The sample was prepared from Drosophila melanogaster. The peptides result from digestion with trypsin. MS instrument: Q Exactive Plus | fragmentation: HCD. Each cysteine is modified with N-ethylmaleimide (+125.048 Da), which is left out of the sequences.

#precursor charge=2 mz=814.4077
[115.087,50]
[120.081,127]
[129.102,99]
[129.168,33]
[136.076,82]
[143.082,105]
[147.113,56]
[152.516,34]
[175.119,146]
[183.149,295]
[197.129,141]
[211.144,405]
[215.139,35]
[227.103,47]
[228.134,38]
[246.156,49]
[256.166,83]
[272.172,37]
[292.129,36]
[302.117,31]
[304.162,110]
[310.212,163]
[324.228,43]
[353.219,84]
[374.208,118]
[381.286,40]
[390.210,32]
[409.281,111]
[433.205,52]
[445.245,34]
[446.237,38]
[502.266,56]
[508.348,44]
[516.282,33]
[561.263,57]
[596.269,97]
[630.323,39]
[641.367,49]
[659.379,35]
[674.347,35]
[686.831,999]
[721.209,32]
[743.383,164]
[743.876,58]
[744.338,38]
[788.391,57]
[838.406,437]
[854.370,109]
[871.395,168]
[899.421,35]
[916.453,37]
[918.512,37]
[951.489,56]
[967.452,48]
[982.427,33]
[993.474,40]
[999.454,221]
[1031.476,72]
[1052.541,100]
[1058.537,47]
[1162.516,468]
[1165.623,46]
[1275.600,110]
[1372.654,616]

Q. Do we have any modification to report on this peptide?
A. No, none to report.

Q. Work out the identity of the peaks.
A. 686.831: y10++ | 1372.654: y10 | 1162.516: y8 | 211.144: int(LP) | 183.149: int(LP-CO) | 999.454: y7 | 871.395: y6 | 175.119: y1 | 120.081: immonium F | 374.208: int(PLY) | 304.162: y2 | 1275.600: y9 | 854.370: y6-NH3 | 143.082: b2 | 596.269: y4 | 353.219: b4 | 256.166: b3 | 136.076: immonium Y | 502.266: int(PLYQ) | 433.205: y3 | 115.087: a2 | 324.228: int(LPL) | 630.323: int(PLYQQ) | 292.129: int(YQ) | 982.427: y7-NH3

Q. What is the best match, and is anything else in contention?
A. AALPLYQQFYEER
Confidence in the match: 0.99

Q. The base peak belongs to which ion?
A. At m/z 686.831: y10++, corresponding to the last 10 residues (PLYQQFYEER), charge 2+.

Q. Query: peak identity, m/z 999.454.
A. The peak at m/z 999.454 is the ion y7, which here means the last 7 residues (QQFYEER), charge 1+.

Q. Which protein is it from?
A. Probable Rho GTPase-activating protein CG5521 (CG5521, Q9VB98), residues 1800 to 1812; number of other genes with the same peptide: 1.